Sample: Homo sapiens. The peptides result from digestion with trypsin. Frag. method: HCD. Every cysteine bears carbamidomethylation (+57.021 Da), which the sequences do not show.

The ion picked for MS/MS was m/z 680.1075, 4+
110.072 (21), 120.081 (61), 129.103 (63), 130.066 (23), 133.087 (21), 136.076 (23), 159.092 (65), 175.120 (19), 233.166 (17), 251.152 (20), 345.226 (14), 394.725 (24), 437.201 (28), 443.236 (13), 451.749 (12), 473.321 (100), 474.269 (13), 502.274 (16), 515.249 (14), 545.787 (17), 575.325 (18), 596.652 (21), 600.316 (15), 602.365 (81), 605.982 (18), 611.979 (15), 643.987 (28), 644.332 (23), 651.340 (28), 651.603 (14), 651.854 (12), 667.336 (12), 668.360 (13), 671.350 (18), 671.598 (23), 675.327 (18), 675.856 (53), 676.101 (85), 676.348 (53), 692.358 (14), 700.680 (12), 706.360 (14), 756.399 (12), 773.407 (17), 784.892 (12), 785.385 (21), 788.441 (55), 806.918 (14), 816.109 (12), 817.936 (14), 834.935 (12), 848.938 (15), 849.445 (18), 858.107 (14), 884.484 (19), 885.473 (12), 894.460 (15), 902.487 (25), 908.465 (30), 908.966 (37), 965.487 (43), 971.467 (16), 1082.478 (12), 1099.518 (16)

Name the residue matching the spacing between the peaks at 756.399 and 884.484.
The gap equals 128.085 and corresponds to lysine (K), which has a residue mass of 128.095.

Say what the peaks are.
* 110.07 = imm H
* 120.08 = imm F
* 129.10 = y1-H2O
* 159.09 = imm W
* 394.73 = y6++
* 443.24 = y7-NH3++
* 451.75 = y7++
* 473.32 = y4
* 502.27 = b9-H2O++
* 515.25 = b5
* 575.33 = b10++
* 602.37 = y5
* 605.98 = b15+++
* 611.98 = y14+++
* 643.99 = b16+++
* 668.36 = b11++
* 675.86 = parent-NH3++++
* 676.10 = parent-NH3++++ isotope
* 676.35 = parent-NH3++++ 2nd isotope
* 756.40 = b7
* 773.41 = y18+++
* 784.89 = y12++
* 788.44 = y6
* 816.11 = y19+++
* 834.94 = b14++
* 848.94 = y13++
* 849.45 = y13++ isotope
* 884.48 = b8
* 885.47 = y7-NH3
* 902.49 = y7
* 908.47 = b15++
* 908.97 = y14-NH3++
* 965.49 = b16++

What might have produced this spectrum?
N[+0.9840]GVKDIQKHKWFEGFNWEGLRK
Conf.: 0.98

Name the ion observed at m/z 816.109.
The peak at m/z 816.109 is the ion y19+++, which here means the last 19 residues (KDIQKHKWFEGFNWEGLRK), charge 3+.

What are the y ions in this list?
y4, y5, y6, y7, y12, y13, y14, y18 and y19.

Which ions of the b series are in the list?
b5, b7, b8, b10, b11, b14, b15 and b16.

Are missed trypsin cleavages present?
The count is 4, after K4, K8, K10 and R21.